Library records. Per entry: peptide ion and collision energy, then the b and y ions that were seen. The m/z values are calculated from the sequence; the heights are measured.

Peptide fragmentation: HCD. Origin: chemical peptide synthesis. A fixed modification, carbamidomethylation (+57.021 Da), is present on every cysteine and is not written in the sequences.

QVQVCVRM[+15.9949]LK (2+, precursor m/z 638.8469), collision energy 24
147.113 | 32 "y1"
228.134 | 62 "b2"
260.197 | 10 "y2"
356.193 | 38 "b3"
455.261 | 9 "b4"
525.283 | 69 "y8++"
563.333 | 31 "y4"
565.794 | 22 "b9++"
574.818 | 23 "y9++"
662.402 | 11 "y5"
714.360 | 9 "b6"
822.432 | 66 "y6"
921.501 | 59 "y7"
1049.559 | 100 "y8"
1130.581 | 19 "b9"
1148.628 | 9 "y9"

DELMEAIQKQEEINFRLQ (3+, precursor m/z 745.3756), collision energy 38
147.076 | 79 "y1"
245.077 | 100 "b2"
260.160 | 23 "y2"
358.161 | 25 "b3"
416.262 | 8 "y3"
563.330 | 11 "y4"
677.373 | 27 "y5"
773.423 | 11 "y12++"
790.457 | 15 "y6"
873.463 | 7 "y14++"
919.500 | 19 "y7"
938.983 | 27 "y15++"
995.525 | 24 "y16++"
1048.542 | 21 "y8"
1176.601 | 19 "y9"

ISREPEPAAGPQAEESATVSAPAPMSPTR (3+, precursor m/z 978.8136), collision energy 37
175.119 | 16 "y1"
201.123 | 8 "b2"
373.219 | 8 "y3"
460.251 | 10 "y4"
652.833 | 8 "b13++"
688.345 | 25 "y6"
712.362 | 31 "b6"
856.435 | 100 "y8"
880.452 | 11 "b8"
927.472 | 20 "y9"
951.489 | 29 "b9"
1008.511 | 26 "b10"
1014.504 | 66 "y10"
1113.572 | 18 "y11"
1214.620 | 23 "y12"
1233.622 | 9 "b12"
1285.657 | 12 "y13"
1372.689 | 9 "y14"
1433.702 | 8 "b14"
1501.732 | 7 "y15"

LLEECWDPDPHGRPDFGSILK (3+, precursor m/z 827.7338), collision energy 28
147.113 | 10 "y1"
227.175 | 30 "b2"
356.218 | 12 "b3"
485.261 | 6 "b4"
662.362 | 100 "y12++"
664.403 | 11 "y6"
768.402 | 89 "y14++"
779.430 | 5 "y7"
825.915 | 26 "y15++"
876.483 | 7 "y8"
918.955 | 30 "y16++"
946.398 | 9 "b7"
998.970 | 21 "y17++"
1063.492 | 24 "y18++"
1128.013 | 30 "y19++"
1168.044 | 5 "b20++"
1323.717 | 11 "y12"

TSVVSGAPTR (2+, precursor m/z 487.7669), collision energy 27
175.119 | 4 "y1"
189.087 | 16 "b2"
288.155 | 29 "b3"
344.193 | 4 "y7++"
373.219 | 9 "y3"
387.224 | 10 "b4"
393.727 | 4 "y8++"
444.257 | 4 "y4"
474.256 | 4 "b5"
501.278 | 35 "y5"
588.310 | 100 "y6"
687.378 | 63 "y7"
786.447 | 15 "y8"

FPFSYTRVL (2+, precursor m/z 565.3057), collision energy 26
132.102 | 2 "y1"
231.170 | 1 "y2"
245.128 | 27 "b2"
387.271 | 1 "y3"
392.197 | 7 "b3"
443.245 | 5 "y7++"
450.224 | 4 "b7++"
479.229 | 3 "b4"
488.319 | 8 "y4"
491.771 | 100 "y8++"
499.758 | 7 "b8++"
642.292 | 1 "b5"
651.382 | 16 "y5"
738.414 | 48 "y6"
885.483 | 61 "y7"
899.441 | 1 "b7"
982.536 | 11 "y8"
998.509 | 1 "b8"

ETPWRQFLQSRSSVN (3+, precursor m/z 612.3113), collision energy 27
133.061 | 32 "y1"
231.098 | 11 "b2"
232.129 | 2 "y2"
445.738 | 2 "y8++"
473.233 | 2 "b7++"
562.294 | 3 "y5"
649.326 | 13 "y6"
661.352 | 7 "y11++"
754.392 | 10 "y12++"
777.385 | 22 "y7"
802.402 | 5 "b13++"
802.918 | 100 "y13++"
851.937 | 16 "b14++"
890.469 | 5 "y8"

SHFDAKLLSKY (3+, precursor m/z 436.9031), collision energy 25
182.081 | 35 "y1"
225.098 | 81 "b2"
310.176 | 14 "y2"
312.192 | 12 "y5++"
343.666 | 7 "b6++"
372.167 | 14 "b3"
376.239 | 12 "y6++"
397.208 | 34 "y3"
400.208 | 21 "b7++"
411.758 | 100 "y7++"
456.751 | 7 "b8++"
469.271 | 5 "y8++"
487.194 | 98 "b4"
500.267 | 2 "b9++"
510.292 | 57 "y4"
542.805 | 57 "y9++"
558.231 | 38 "b5"
564.314 | 22 "b10++"
611.335 | 4 "y10++"
623.376 | 59 "y5"
686.326 | 21 "b6"
751.471 | 3 "y6"
799.410 | 4 "b7"
822.508 | 2 "y7"
912.494 | 3 "b8"
937.535 | 2 "y8"
999.526 | 3 "b9"